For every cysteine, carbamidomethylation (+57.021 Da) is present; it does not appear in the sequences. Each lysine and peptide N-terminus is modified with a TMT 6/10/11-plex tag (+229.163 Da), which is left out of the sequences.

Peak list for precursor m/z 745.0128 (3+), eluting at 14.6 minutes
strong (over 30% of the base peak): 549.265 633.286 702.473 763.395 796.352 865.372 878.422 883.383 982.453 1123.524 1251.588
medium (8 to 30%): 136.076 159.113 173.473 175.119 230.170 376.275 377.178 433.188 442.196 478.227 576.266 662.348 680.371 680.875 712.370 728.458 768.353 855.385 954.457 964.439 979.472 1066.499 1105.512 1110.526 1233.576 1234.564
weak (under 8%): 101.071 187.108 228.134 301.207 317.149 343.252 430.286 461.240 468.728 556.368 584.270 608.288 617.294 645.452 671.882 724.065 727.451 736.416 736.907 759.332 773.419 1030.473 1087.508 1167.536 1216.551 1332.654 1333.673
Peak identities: 883.383 (b6); 1123.524 (y11); 865.372 (b6-18); 796.352 (b5); 633.286 (b4); 982.453 (b7); 549.265 (y5); 763.395 (y7); 878.422 (y8); 1251.588 (y12); 1066.499 (y10); 979.472 (y9); 576.266 (b3); 136.076 (immonium Y); 1234.564 (y12-17); 230.170 (tag ion); 768.353 (a5); 478.227 (y4); 175.119 (y1); 662.348 (y6); 964.439 (b7-18); 1105.512 (y11-18); 954.457 (a7); 855.385 (a6); 377.178 (y3); 159.113 (internal-SV-28); 1233.576 (y12-18); 1167.536 (b9); 617.294 (y12-18^2+); 1332.654 (y13-18); 101.071 (immonium Q); 301.207 (b1); 461.240 (b2); 228.134 (internal-VQ); 187.108 (internal-SV)
Peptide: ACDGYSVQGSTDTLATSDR (confidence 0.99)
Mods: only the fixed ones
Elemental formula: C87[13C]4H146N25[15N]O37S
Calculated monoisotopic mass: 2232.0167 Da
Error: -0.1 ppm
Intensity explained: 78%
Bonds covered: 17 of 18
Protein: Pherophorin domain-containing protein (CHLRE_14g612633v5, A0A2K3CXE4)
Location: 9027-9045
Protein's organism: Chlamydomonas reinhardtii
Precursor neutral mass: 2232.017 Da
Residues whose order the peaks leave open: S17-D18

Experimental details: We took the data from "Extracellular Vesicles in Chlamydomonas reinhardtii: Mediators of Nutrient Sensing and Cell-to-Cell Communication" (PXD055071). This one is from Chlamydomonas reinhardtii. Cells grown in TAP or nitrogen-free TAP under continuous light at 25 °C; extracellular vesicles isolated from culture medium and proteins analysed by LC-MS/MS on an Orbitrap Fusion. Recorded for this sample: material: extracellular vesicles from culture medium. Proteolysis: trypsin. These are HCD spectra acquired on Orbitrap Fusion.